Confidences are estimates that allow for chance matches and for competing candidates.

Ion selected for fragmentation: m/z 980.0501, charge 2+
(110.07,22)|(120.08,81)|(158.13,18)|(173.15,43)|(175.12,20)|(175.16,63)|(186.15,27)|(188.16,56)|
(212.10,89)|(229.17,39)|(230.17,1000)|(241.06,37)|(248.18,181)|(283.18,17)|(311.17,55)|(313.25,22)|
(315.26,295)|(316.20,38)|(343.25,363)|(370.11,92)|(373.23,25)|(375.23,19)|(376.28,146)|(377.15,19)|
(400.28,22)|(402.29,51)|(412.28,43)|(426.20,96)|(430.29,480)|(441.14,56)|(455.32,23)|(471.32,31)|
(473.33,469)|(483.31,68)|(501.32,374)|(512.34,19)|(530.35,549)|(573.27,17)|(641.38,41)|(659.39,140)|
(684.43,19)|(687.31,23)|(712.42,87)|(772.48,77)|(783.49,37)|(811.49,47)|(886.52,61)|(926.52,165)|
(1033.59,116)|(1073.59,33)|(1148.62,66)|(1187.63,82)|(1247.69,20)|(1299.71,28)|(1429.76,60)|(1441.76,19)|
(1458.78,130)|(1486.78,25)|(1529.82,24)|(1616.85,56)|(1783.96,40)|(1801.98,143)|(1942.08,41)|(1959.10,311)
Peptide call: [TMT6plex]-ISAPNVDFNLEGPK[TMT6plex] (high, 99%)
Modifications: a TMT 6/10/11-plex tag on the N-terminus and a TMT 6/10/11-plex tag on K14 | Chemical formula: C83[13C]8H145N19[15N]2O26 | Calculated monoisotopic mass: 1958.0879 Da | Mass error: -1.1 ppm | Explained intensity: 84% | Cleavages seen: 12 of 13 | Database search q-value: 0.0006 | Source protein: Neuroblast differentiation-associated protein AHNAK (AHNAK, Q09666) | Position in protein: 5447-5460
Marked peaks: {"imm(F)": 120.08, "internal-PN": 212.10, "intact tag": 230.17, "internal-PNV": 311.17, "a1": 315.26, "b1": 343.25, "y1": 376.28, "internal-DFN": 377.15, "a2": 402.29, "b2-H2O": 412.28, "internal-PNVD": 426.20, "b2": 430.29, "y2-H2O": 455.32, "y2": 473.33, "b3-H2O": 483.31, "b3": 501.32, "y3-H2O": 512.34, "y3": 530.35, "internal-PNVDF": 573.27, "y4-H2O": 641.38, "y4": 659.39, "a5": 684.43, "internal-PNVDFN": 687.31, "b5": 712.42, "y5": 772.48, "a6": 783.49, "b6": 811.49, "y6": 886.52, "b7": 926.52, "y7": 1033.59, "b8": 1073.59, "y8": 1148.62, "b9": 1187.63, "y9": 1247.69, "b11": 1429.76, "y11-NH3": 1441.76, "y11": 1458.78, "b12": 1486.78, "y12": 1529.82, "y13": 1616.85, "prec": 1959.10}

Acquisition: The sample was obtained from Homo sapiens. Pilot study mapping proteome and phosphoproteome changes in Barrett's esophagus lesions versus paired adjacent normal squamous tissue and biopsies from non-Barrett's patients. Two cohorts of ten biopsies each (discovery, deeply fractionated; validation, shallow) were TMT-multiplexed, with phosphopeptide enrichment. Experimental condition: material: esophageal biopsy; multiplexed: Barrett's esophagus, paired adjacent normal and non-Barrett's control biopsies. The peptides result from digestion with trypsin. The instrument used was Q Exactive HF-X. Fragments with a clear isotope pattern were recalculated as singly charged ions.